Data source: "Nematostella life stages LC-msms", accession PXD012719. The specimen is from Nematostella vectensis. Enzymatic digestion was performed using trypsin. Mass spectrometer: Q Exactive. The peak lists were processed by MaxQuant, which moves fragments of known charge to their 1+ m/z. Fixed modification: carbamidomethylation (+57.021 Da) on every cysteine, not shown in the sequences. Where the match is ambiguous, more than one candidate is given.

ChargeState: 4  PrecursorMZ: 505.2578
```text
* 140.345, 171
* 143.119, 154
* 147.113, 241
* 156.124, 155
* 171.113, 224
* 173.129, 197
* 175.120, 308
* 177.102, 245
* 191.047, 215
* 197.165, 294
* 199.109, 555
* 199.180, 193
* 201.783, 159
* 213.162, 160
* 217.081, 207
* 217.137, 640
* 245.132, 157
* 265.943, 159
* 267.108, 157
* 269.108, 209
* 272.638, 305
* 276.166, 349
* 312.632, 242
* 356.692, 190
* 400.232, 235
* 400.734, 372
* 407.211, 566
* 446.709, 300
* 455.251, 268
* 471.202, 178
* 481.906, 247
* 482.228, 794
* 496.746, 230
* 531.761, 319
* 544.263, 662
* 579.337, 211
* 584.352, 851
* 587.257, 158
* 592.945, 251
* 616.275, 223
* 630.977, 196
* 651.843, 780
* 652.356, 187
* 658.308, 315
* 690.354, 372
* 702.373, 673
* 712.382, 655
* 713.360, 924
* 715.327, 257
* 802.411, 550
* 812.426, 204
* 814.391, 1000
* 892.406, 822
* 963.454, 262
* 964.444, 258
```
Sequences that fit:
- KIGFEHMIVASFNHMTR: almost certain
Modifications: none | Chemical formula: C90H140N26O23S2 | Monoisotopic mass: 2017.0026 Da | Share of listed intensity explained: 39% | Protein match: Uncharacterized protein (NEMVEDRAFT_v1g246312, A7SN52) | Taxon: Nematostella vectensis | Measured neutral mass: 2017.002 Da
Peak annotations:
mz,ion
175.120,y1
272.638,y4^2
276.166,y2
356.692,b6^2
407.211,y3
446.709,y7^2
471.202,internal GFEH
481.906,y12^3
482.228,y8^2
531.761,y9^2
544.263,y4
592.945,y15^3
658.308,y5
712.382,b6
713.360,y12-18^2
892.406,y7
963.454,y8